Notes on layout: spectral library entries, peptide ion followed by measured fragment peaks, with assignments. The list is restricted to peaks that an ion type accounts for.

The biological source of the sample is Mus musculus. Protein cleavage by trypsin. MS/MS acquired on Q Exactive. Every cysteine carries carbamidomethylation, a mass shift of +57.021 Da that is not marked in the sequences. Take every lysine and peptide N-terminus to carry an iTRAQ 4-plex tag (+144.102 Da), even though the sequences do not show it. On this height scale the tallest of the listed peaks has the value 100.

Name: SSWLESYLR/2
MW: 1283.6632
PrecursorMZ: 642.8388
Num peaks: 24
136.076 45 immonium Y
145.108 40 whole tag
158.093 16 y1-NH3
159.092 75 immonium W
175.119 100 y1
204.145 21 a1
232.141 32 b1
271.176 25 y2-NH3
274.119 12 internal SW
288.203 11 y2
319.173 23 b2
434.240 11 y3-NH3
477.258 41 a3
487.242 9 b3-H2O
505.253 37 b3
538.299 64 y4
618.338 26 b4
667.342 49 y5
747.380 25 b5
780.426 59 y6
816.402 22 b6-H2O
834.408 18 b6
966.505 40 y7
1053.537 82 y8
Estimated confidence: high, 99%

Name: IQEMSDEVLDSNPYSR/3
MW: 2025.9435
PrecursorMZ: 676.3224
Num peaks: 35
102.055 16 immonium E
136.076 26 immonium Y
145.108 25 whole tag
175.119 32 y1
201.124 9 internal EV-CO
203.066 12 internal SD
212.103 24 internal NP
229.118 9 internal EV
233.128 11 internal PY-CO
245.077 13 internal DE
258.194 9 b1
261.123 8 internal PY
261.636 7 y4++
262.150 9 y2
375.166 7 internal NPY
386.252 16 b2
505.240 21 y4-NH3
515.295 61 b3
522.267 61 y4
618.340 8 a4
636.311 17 y5
646.336 31 b4
715.357 12 b5-H2O
723.343 71 y6
733.367 25 b5
820.357 9 y7-H2O
830.379 8 b6-H2O
838.369 78 y7
848.396 88 b6
933.443 7 y8-H2O
949.442 14 a7
951.453 58 y8
977.437 100 b7
1050.519 7 y9
1076.501 10 b8
Estimated confidence: high, 99%